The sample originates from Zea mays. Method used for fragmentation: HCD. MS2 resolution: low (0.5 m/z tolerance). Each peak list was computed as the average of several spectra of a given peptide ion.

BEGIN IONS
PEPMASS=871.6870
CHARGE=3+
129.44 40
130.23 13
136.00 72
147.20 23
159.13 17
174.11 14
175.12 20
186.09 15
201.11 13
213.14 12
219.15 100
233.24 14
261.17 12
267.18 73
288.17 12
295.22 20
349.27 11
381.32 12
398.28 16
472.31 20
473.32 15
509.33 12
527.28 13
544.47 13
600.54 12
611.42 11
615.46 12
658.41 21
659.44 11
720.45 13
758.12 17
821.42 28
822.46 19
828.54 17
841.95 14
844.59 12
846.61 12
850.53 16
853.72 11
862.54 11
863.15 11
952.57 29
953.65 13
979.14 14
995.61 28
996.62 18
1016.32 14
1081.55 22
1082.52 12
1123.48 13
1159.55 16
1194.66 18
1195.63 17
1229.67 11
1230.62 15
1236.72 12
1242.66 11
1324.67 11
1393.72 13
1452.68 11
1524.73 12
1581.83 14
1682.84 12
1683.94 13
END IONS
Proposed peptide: YMSAEGQ(+0.98)YTEEELEMYMENHK (0.98)
Modified residues: deamidation on Q7
Monoisotopic mass: 2612.0393 Da
Cleavages seen: 12 of 20
Ion assignments:
147.20: y1
398.28: y3
527.28: y4
658.41: y5
821.42: y6
952.57: y7
1081.55: y8
1194.66: y9
1452.68: y11
1581.83: y12
1682.84: y13
841.95: y13^2+
295.22: b2
381.32: y3-NH3
509.33: y4-H2O
758.12: b13-H2O^2+
267.18: a2
136.00: immonium Y
659.44: y5 iso1
953.65: y7 iso1
1082.52: y8 iso1
1195.63: y9 iso1
1683.94: y13 iso1